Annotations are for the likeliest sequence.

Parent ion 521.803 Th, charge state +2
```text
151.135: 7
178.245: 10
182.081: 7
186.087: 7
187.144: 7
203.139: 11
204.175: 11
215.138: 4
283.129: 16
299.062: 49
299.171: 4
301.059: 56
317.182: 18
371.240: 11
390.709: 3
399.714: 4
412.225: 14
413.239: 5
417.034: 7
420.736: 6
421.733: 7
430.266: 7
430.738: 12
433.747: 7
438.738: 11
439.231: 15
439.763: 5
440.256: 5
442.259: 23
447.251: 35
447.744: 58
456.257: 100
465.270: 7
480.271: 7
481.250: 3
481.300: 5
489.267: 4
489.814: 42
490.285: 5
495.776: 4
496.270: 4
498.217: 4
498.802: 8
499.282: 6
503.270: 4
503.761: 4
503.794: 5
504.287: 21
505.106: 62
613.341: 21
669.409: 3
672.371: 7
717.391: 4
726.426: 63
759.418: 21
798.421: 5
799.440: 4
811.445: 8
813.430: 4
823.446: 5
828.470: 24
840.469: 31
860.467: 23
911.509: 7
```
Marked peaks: 203.139 (y2); 317.182 (y3); 430.266 (y4); 672.371 (y6); 828.470 (y7); 215.138 (b2); 371.240 (b3); 613.341 (b5); 726.426 (b6); 840.469 (b7); 420.736 (b7^2); 911.509 (b8); 456.257 (b8^2); 299.171 (y3-H2O); 413.239 (y4-NH3); 811.445 (y7-NH3); 823.446 (b7-NH3); 412.225 (b7-NH3^2); 447.251 (b8-H2O^2); 447.744 (b8-NH3^2); 187.144 (a2); 186.087 (internal NA)
Proposed peptide: TIRNQINAL
P(correct): 99%
Chemical formula: C44H79N15O14
Theoretical neutral mass: 1041.5931 Da
Matched intensity: 47%
Backbone bonds with an ion: 6 of 8
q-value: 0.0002
From protein: Myeloperoxidase (MPO, P05164)
Position in protein: 325-333
Organism: Homo sapiens
Residues the ladder does not order: T1-I2, N4-Q5

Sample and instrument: The biological material was derived from Homo sapiens. Recorded for this sample: material: CD34-enriched hematopoietic progenitor cells from mobilized blood; clinical group: benign (no hematological malignancy); extract: HLA class I peptides (W6/32 immunoaffinity); method: nano-LC-MS/MS, Orbitrap Fusion Lumos, CID, positive. Digestion protocol: none (no protease). The method of fragmentation was CID.